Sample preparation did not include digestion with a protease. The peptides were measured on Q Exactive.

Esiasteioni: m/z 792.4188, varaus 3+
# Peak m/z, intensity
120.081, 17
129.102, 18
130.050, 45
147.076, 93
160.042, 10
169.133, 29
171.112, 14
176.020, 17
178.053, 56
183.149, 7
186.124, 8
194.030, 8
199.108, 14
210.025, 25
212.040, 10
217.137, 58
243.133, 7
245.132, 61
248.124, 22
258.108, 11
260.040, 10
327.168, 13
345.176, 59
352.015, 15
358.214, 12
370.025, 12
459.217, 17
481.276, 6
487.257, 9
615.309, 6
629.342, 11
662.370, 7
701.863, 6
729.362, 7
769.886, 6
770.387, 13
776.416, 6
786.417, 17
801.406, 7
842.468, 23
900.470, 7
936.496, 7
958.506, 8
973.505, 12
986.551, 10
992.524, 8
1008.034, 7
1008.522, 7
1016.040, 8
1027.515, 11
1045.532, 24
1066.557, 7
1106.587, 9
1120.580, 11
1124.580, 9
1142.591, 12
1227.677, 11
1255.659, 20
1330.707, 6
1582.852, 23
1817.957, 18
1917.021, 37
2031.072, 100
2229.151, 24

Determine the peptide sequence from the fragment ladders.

The precursor sits at m/z 792.4188 with charge 3+, so the neutral mass is 2374.235 Da.

The y-ion series, read from the C-terminus, with a start of 19.018 (water plus a proton):
y1 147.076: +128.058 = Q
y2 248.124: +101.048 = T
y3 345.176: +97.052 = P
y4 459.217: +114.041 = N
y? 842.468: +383.251 = a gap that this step does not resolve
y? 973.505: +131.037 = M
y? 1120.580: +147.075 = F
y? 1330.707: +210.127 = a mass that would fit L/I + P
Remaining mass between the last y ion and MH+: 1044.53 = a gap that this step does not resolve

b ladder, read from the N-terminal end, beginning with a proton (1.007):
b2 245.132: +244.125 = a mass that would fit F + P, or L/I + M
b3 358.214: +113.082 = L/I
b4 487.257: +129.043 = E
b5 615.309: +128.052 = Q
b6 729.362: +114.053 = N
b8 958.506: +229.144 = a mass that would fit K + T
b9 1045.532: +87.026 = S
b10 1142.591: +97.059 = P
b11 1255.659: +113.068 = L/I
b? 1817.957: +562.298 = a gap that this step does not resolve
b? 1917.021: +99.064 = V
b? 2031.072: +114.051 = N
What remains between the final b ion and the whole peptide (MH+, less water)? 326.16 = a gap that this step does not resolve

Between the cleavages of b 1817.957 and y 842.468, by the precursor mass: 284.18 = a mass that would fit Q + R

Combined: [244.125]LEQN[229.144]SPLFM[284.18]VNPTQ. These steps give only the mass of each gap. I and L are not distinguished.

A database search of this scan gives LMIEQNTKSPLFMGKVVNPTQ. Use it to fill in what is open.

LM accounts for the 244.125 gap (calc. 244.125).
TK accounts for the 229.144 gap (calc. 229.143).
GKV accounts for the 284.18 gap (calc. 284.185).
The peptide's calculated mass is 2374.239 Da.

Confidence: near certain
Fragment ions: 120.081 F immonium, 130.050 y1-NH3+, 147.076 y1+, 171.112 PT-CO internal, 186.124 GK internal, 199.108 PT internal, 217.137 a2+, 243.133 IE internal, 245.132 b2+, 248.124 y2+, 258.108 EQ internal, 327.168 y3-H2O+, 345.176 y3+, 358.214 b3+, 459.217 y4+, 487.257 b4+, 615.309 b5+, 701.863 b12++, 729.362 b6+, 786.417 precursor-H2O+++, 842.468 y8+, 900.470 b16-H2O++, 936.496 y17-NH3++, 958.506 b8+, 973.505 y9+, 1016.040 b18++, 1027.515 b9-H2O+, 1045.532 b9+, 1106.587 b20-NH3++, 1120.580 y10+, 1124.580 b10-H2O+, 1142.591 b10+, 1227.677 a11+, 1255.659 b11+, 1330.707 y12+, 1817.957 b16+, 1917.021 b17+, 2031.072 b18+, 2229.151 b20+